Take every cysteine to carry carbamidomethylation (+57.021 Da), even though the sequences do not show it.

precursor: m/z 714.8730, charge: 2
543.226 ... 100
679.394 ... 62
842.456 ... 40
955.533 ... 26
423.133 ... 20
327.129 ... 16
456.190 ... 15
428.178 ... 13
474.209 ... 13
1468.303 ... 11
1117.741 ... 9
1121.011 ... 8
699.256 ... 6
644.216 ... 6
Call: [-17.0265]-QQSFLYPLFFR [highly likely, 90%]
PTMs: cyclisation to pyroglutamate on the N-terminus
Explained intensity: 46%
Order not fixed by the main ion series: Q1-S3, P7-R11
Fragment assignments: 679.39 is y5, 842.46 is y6, 955.53 is y7, 327.13 is b3, 456.19 is b4-18

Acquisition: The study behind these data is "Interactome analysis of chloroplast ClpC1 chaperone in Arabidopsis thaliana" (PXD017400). Organism of origin: Arabidopsis thaliana. The sample: material: rosette leaf, StrepTactin affinity eluate. Proteolytic enzyme: trypsin. MS/MS acquired on Q Exactive.